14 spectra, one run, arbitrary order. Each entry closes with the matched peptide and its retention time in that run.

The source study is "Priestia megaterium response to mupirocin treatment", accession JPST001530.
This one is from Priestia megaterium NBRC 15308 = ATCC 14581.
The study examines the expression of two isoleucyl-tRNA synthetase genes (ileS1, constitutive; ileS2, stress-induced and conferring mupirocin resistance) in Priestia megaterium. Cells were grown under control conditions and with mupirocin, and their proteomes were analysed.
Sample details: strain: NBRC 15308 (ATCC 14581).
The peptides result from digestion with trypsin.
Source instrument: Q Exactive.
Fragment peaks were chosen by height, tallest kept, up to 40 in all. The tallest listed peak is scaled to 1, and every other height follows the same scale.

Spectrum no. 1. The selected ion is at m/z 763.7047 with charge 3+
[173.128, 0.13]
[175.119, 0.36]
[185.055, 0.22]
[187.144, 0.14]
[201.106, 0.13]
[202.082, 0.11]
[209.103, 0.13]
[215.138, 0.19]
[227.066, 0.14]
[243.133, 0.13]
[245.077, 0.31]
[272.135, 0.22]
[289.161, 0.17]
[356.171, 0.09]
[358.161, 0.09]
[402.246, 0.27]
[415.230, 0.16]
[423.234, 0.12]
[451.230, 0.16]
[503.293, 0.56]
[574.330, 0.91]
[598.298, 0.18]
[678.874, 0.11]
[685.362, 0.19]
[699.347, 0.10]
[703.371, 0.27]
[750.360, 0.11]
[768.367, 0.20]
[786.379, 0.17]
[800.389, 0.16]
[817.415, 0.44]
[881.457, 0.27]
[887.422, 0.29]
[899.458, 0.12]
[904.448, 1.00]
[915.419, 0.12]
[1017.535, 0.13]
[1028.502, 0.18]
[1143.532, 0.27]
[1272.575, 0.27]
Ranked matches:
  IEAHFTSLEDELSNEATLNR (confidence 99%)
Fragment annotation:
ion	m/z
y1 +R	175.119
y2 +N	289.161
y3 +L	402.246
y4 +T	503.293
y5 +A	574.330
y6 +E	703.371
y7 +N	817.415
y8 +S	904.448
y9 +L	1017.535
b2 +IE	243.133
b4 +AH	451.230
b5 +F	598.298
b6 +T	699.347
b7 +S	786.379
b8 +L	899.458
b9 +E	1028.502
b10 +D	1143.532
b11 +E	1272.575
y2-NH3	272.135
y6-H2O	685.362
y7-NH3	800.389
y8-NH3	887.422
b7-H2O	768.367
b8-H2O	881.457
a2	215.138
a4	423.234
internal-SN	202.082
internal-AH	209.103
internal-ED-H2O	227.066
internal-ED	245.077
internal-AHF	356.171
internal-LED	358.161
RT (min): 81.3

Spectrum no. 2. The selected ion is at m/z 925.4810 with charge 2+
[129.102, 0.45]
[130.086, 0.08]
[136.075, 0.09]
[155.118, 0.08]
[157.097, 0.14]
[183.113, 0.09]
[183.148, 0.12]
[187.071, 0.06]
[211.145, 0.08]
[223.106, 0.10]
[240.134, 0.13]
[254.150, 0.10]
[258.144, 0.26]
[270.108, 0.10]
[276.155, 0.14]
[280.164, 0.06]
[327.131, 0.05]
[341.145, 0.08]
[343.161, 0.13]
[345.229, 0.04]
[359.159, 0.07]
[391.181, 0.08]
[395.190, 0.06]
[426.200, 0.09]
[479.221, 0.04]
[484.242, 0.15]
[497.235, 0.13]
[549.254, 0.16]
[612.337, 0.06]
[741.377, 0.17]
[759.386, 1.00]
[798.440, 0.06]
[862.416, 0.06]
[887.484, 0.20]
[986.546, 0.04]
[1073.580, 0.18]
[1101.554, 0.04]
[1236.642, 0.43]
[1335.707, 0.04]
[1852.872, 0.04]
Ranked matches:
  GVADATVYSVKPLSADEK (confidence 99%)
Fragment annotation:
ion	m/z
y2 +EK	276.155
y3 +D	391.181
y5 +SA	549.254
y7 +PL	759.386
y8 +K	887.484
y9 +V	986.546
y10 +S	1073.580
y11 +Y	1236.642
y12 +V	1335.707
b2 +GV	157.097
b4 +AD	343.161
y1-NH3	130.086
y2-H2O	258.144
y7-H2O	741.377
b6-H2O	497.235
a2	129.102
internal-PL-CO	183.148
internal-AD	187.071
internal-PL	211.145
internal-PLSAD	484.242
Imm-Y	136.075
RT (min): 47.5

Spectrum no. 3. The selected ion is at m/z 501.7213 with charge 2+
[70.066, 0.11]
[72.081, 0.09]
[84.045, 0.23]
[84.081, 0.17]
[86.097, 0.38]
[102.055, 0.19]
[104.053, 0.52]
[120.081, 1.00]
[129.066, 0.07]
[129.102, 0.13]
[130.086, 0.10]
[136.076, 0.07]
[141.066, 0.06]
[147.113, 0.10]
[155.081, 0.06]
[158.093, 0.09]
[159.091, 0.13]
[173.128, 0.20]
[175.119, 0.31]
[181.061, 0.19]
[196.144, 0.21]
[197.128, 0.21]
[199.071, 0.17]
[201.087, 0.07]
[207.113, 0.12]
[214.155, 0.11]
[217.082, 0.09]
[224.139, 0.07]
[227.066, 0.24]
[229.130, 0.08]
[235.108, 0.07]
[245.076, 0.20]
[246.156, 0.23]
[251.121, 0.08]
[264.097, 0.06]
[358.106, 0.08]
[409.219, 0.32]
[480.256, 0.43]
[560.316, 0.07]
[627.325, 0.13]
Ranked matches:
  EDMFAYAR (confidence 99%)
Fragment annotation:
ion	m/z
y1 +R	175.119
y2 +A	246.156
y3 +Y	409.219
y4 +A	480.256
y5 +F	627.325
b2 +ED	245.076
y1-NH3	158.093
y2-NH3	229.130
b2-H2O	227.066
b3-H2O	358.106
a1	102.055
a2	217.082
internal-AY-CO	207.113
internal-AY	235.108
Imm-E-H2O	84.045
Imm-M	104.053
Imm-F	120.081
Imm-Y	136.076
RT (min): 49.7

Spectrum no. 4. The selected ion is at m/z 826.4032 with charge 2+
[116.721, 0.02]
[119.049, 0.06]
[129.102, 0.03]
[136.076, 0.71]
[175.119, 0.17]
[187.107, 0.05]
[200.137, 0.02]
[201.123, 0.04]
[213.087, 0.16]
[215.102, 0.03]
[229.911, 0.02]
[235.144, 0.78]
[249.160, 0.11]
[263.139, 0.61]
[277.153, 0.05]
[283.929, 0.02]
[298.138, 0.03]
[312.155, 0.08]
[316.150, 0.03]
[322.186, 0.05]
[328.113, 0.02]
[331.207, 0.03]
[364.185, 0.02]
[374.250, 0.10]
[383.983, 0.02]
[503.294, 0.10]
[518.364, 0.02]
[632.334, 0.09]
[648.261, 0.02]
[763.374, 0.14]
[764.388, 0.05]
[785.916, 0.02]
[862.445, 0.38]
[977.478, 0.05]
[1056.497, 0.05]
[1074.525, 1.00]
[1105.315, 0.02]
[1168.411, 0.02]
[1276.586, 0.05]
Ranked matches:
  VYISDPDVMEEAKR (confidence 99%)
Fragment annotation:
ion	m/z
y1 +R	175.119
y3 +AK	374.250
y4 +E	503.294
y5 +E	632.334
y6 +M	763.374
y7 +V	862.445
y8 +D	977.478
y9 +P	1074.525
y11 +SD	1276.586
b2 +VY	263.139
a2	235.144
internal-DV-CO	187.107
internal-IS	201.123
internal-DP	213.087
internal-DV	215.102
internal-YI-CO	249.160
internal-YI	277.153
internal-ISD-H2O	298.138
internal-PDV	312.155
internal-ISD	316.150
internal-DPD	328.113
internal-YIS	364.185
Imm-Y	136.076
RT (min): 44.4

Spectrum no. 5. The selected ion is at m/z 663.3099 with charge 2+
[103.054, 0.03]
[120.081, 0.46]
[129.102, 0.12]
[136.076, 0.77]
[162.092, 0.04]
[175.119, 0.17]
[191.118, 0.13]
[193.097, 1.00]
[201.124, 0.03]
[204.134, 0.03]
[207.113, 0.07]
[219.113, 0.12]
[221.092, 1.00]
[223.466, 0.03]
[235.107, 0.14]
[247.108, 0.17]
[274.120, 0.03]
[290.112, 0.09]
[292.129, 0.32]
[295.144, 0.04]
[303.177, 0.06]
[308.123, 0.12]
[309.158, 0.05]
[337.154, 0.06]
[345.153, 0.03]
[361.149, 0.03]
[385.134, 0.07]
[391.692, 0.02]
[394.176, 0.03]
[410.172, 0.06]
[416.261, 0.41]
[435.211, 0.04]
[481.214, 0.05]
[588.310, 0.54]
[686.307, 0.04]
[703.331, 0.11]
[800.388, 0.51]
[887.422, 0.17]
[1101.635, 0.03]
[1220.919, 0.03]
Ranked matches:
  GYAFSPDGDLQR (confidence 99%)
Fragment annotation:
ion	m/z
y1 +R	175.119
y2 +Q	303.177
y3 +L	416.261
y5 +GD	588.310
y6 +D	703.331
y7 +P	800.388
y8 +S	887.422
b2 +GY	221.092
b3 +A	292.129
y6-NH3	686.307
y7-H2O(2+)	391.692
y8-H2O(2+)	435.211
b3-H2O	274.120
a2	193.097
internal-AF-CO	191.118
internal-YA-CO	207.113
internal-AF	219.113
internal-YA	235.107
internal-PDGD	385.134
Imm-F	120.081
Imm-Y	136.076
RT (min): 50.1

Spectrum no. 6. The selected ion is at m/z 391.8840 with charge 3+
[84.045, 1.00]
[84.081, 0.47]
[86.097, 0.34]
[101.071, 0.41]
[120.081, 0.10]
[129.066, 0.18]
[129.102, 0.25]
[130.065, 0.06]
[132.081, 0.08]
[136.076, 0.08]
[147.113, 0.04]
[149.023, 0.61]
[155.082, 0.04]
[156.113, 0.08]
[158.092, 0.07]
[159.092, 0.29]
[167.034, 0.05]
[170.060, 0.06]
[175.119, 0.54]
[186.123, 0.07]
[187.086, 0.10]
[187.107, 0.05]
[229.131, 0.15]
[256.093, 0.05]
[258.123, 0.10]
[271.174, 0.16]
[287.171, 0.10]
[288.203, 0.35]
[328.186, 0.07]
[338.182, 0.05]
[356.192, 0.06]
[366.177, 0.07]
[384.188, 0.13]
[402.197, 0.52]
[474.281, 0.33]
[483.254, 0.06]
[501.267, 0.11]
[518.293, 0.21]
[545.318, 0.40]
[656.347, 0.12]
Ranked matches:
  KKQDEWALR (confidence 98%)
Fragment annotation:
ion	m/z
y1 +R	175.119
y2 +L	288.203
y4 +WA	545.318
b2(2+) +KK	129.102
y1-NH3	158.092
y2-NH3	271.174
y5-H2O	656.347
b4-NH3	483.254
Imm-E-H2O	84.045
Imm-K-NH3	84.081
Imm-L/I	86.097
Imm-Q	101.071
Imm-W	159.092
RT (min): 35.4

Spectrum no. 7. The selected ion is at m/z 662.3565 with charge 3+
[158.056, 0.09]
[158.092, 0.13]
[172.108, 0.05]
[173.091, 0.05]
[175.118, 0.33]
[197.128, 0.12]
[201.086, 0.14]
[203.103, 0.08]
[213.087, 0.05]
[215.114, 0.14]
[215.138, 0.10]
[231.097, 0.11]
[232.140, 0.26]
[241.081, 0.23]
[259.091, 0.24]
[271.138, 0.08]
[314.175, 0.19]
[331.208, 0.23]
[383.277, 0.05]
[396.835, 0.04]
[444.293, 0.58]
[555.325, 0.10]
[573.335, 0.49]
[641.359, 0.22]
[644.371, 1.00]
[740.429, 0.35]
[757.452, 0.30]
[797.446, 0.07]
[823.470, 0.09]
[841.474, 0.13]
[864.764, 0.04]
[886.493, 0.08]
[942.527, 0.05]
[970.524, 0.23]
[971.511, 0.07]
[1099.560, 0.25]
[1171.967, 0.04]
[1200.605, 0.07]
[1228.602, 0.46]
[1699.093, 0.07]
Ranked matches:
  LLREEVTEEEIAEIVGR (confidence 99%)
Fragment annotation:
ion	m/z
y1 +R	175.118
y2 +G	232.140
y3 +V	331.208
y4 +I	444.293
y5 +E	573.335
y6 +A	644.371
y7 +I	757.452
y8 +E	886.493
b3 +LLR	383.277
b5 +EE	641.359
b6 +V	740.429
b7 +T	841.474
b8 +E	970.524
b9 +E	1099.560
b10 +E	1228.602
y1-NH3	158.092
y2-NH3	215.114
y5-H2O	555.325
y6-NH3(2+)	314.175
b7-H2O	823.470
a8	942.527
a10	1200.605
internal-AE-CO	173.091
internal-AE	201.086
internal-TE-CO	203.103
internal-TE-H2O	213.087
internal-TE	231.097
internal-EE-H2O	241.081
internal-EE	259.091
RT (min): 90.4

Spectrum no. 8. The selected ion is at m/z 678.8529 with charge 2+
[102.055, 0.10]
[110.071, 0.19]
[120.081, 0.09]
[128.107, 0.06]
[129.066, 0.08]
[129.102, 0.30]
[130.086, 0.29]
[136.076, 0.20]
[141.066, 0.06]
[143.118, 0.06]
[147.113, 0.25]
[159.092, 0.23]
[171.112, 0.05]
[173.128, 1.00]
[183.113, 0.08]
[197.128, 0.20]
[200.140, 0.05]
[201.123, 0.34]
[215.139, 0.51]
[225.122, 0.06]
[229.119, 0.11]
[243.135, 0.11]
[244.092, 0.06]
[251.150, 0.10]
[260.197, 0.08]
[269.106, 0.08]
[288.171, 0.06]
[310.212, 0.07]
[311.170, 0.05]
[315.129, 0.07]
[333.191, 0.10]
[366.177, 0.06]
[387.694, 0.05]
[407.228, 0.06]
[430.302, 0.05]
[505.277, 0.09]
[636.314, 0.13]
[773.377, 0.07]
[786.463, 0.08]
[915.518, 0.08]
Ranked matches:
  ELLDLHMTAWK (confidence 99%)
Fragment annotation:
ion	m/z
y1 +K	147.113
y2 +W	333.191
y4 +TA	505.277
y5 +M	636.314
y6 +H	773.377
b2 +EL	243.135
y1-H2O	129.102
y1-NH3	130.086
b2-H2O	225.122
a1	102.055
a2	215.139
internal-DLH	366.177
Imm-H	110.071
Imm-W	159.092
RT (min): 79.7

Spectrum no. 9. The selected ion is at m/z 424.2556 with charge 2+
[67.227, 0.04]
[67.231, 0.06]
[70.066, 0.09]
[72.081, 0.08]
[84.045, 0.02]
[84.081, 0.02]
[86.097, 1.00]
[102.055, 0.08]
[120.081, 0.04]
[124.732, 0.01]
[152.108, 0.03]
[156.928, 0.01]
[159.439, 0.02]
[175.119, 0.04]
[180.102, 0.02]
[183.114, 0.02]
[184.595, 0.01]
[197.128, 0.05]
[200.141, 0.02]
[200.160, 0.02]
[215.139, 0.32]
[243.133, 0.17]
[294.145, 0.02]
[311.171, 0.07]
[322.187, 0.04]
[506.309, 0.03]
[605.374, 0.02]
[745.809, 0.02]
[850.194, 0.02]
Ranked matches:
  LEVALFR (confidence 90%)
Fragment annotation:
ion	m/z
y1 +R	175.119
y2 +F	322.187
y4 +AL	506.309
y5 +V	605.374
b2 +LE	243.133
a2	215.139
Imm-V	72.081
Imm-E-H2O	84.045
Imm-L/I	86.097
Imm-E	102.055
Imm-F	120.081
RT (min): 65.7

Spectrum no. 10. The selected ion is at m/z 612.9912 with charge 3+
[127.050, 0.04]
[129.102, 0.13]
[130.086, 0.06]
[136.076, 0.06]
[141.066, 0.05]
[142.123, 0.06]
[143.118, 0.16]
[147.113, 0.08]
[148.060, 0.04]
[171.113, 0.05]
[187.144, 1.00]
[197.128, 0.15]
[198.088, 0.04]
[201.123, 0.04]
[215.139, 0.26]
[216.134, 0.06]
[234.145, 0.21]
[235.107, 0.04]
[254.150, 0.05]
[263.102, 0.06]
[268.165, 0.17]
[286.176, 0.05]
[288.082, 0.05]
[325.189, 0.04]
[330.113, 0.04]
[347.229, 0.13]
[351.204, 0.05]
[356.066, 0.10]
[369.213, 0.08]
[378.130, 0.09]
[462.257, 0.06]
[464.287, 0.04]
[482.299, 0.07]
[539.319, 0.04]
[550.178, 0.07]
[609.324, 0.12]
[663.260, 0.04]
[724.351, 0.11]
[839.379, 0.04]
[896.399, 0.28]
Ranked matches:
  TIITALGTGIGDDFDISK (confidence 99%)
Fragment annotation:
ion	m/z
y1 +K	147.113
y2 +S	234.145
y3 +I	347.229
y4 +D	462.257
y5 +F	609.324
y6 +D	724.351
y7 +D	839.379
y8 +G	896.399
b2 +TI	215.139
y1-H2O	129.102
y1-NH3	130.086
y2-H2O	216.134
b2-H2O	197.128
b5-H2O	482.299
a2	187.144
internal-LG-CO	143.118
internal-LG	171.113
internal-IS	201.123
internal-DF-CO	235.107
internal-DF	263.102
internal-ITA-H2O	268.165
internal-ITA	286.176
internal-GDD	288.082
internal-DDF	378.130
RT (min): 99.0

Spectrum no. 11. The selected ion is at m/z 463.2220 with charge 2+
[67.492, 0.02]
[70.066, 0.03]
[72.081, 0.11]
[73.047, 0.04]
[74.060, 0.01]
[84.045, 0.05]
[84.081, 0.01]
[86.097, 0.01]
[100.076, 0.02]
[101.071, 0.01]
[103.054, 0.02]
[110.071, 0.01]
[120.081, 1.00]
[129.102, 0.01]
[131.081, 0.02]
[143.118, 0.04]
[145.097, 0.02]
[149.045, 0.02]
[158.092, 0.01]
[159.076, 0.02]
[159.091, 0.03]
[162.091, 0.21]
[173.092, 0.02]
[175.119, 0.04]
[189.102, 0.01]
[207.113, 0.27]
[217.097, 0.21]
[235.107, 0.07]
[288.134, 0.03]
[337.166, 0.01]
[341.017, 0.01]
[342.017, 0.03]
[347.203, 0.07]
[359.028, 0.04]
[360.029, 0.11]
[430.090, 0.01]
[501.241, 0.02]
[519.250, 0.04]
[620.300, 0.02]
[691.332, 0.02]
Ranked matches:
  FSATGDATR (confidence 99%)
Fragment annotation:
ion	m/z
y1 +R	175.119
y3 +AT	347.203
y5 +GD	519.250
y6 +T	620.300
y7 +A	691.332
b2 +FS	235.107
y1-NH3	158.092
y5-H2O	501.241
y7-H2O(2+)	337.166
b2-H2O	217.097
b3-H2O	288.134
a2	207.113
internal-SA-CO	131.081
internal-AT-CO	145.097
internal-SA	159.076
internal-AT	173.092
Imm-T	74.060
Imm-F	120.081
RT (min): 16.3

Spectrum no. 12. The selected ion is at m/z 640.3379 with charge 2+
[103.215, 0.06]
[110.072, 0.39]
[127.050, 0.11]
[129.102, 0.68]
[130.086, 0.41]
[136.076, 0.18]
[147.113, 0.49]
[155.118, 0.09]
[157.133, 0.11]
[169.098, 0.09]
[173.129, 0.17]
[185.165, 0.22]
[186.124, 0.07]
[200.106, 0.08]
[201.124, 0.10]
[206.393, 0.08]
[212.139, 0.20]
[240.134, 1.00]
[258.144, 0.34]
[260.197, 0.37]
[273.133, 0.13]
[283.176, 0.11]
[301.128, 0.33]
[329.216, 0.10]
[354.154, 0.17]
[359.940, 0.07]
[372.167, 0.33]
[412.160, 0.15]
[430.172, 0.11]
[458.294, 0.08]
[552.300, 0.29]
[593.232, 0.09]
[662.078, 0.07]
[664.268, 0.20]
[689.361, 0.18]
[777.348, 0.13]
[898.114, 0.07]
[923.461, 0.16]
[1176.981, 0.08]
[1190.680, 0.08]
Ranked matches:
  GSLVAYHYEIK (confidence 99%)
Fragment annotation:
ion	m/z
y1 +K	147.113
y2 +I	260.197
y4 +YE	552.300
y5 +H	689.361
y7 +AY	923.461
b3 +GSL	258.144
y1-H2O	129.102
y1-NH3	130.086
b2-H2O	127.050
b3-H2O	240.134
internal-SL-CO	173.129
internal-SL	201.124
internal-YH-CO	273.133
internal-YH	301.128
internal-AYH	372.167
internal-HYE-H2O	412.160
internal-HYE	430.172
internal-YHYE	593.232
Imm-H	110.072
Imm-Y	136.076
RT (min): 38.7

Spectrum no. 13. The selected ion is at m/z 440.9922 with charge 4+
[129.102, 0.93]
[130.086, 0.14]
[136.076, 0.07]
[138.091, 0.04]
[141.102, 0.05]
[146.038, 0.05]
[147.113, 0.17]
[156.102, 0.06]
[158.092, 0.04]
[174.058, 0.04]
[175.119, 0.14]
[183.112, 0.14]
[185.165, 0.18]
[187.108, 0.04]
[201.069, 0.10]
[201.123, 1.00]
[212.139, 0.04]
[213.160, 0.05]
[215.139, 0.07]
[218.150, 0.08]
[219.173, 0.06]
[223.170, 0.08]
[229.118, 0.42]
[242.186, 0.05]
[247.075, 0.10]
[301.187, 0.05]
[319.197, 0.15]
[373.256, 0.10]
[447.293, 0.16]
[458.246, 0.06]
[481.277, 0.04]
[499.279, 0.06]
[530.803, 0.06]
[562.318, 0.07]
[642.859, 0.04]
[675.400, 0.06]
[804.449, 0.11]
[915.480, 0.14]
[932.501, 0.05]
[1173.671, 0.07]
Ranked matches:
  MDLVEIKQELDKTAK (confidence 99%)
Fragment annotation:
ion	m/z
y1 +K	147.113
y2 +A	218.150
y3 +T	319.197
y4 +K	447.293
y5 +D	562.318
y6 +L	675.400
y7 +E	804.449
y8 +Q	932.501
y9(2+) +K	530.803
y10 +I	1173.671
b2 +MD	247.075
y1-H2O	129.102
y1-NH3	130.086
y2-NH3	201.123
y3-H2O	301.187
y8-NH3	915.480
y8-NH3(2+)	458.246
y11-H2O(2+)	642.859
internal-LV-CO	185.165
internal-LV	213.160
internal-DL	229.118
internal-IK	242.186
RT (min): 64.7

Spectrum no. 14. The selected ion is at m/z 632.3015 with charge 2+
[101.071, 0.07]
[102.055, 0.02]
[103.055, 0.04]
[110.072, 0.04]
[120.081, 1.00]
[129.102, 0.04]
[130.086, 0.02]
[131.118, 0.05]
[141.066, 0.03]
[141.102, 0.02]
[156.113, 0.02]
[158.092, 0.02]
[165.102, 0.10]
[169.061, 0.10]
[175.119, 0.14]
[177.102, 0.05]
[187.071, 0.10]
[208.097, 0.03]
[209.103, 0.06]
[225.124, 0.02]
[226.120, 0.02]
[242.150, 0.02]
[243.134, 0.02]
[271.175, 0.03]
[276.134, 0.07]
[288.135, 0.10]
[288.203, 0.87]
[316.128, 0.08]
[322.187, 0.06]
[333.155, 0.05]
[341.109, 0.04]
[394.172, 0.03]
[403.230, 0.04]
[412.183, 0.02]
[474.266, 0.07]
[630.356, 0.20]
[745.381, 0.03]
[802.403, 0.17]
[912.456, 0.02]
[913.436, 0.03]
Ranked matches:
  EGFQGDGVADLR (confidence 99%)
Fragment annotation:
ion	m/z
y1 +R	175.119
y2 +L	288.203
y3 +D	403.230
y4 +A	474.266
y6 +GV	630.356
y7 +D	745.381
y8 +G	802.403
b2 +EG	187.071
y1-NH3	158.092
y2-NH3	271.175
y9-H2O	912.456
y9-NH3	913.436
b2-H2O	169.061
b3-H2O	316.128
a1	102.055
internal-FQ	276.134
internal-GFQ	333.155
Imm-Q	101.071
Imm-F	120.081
RT (min): 47.1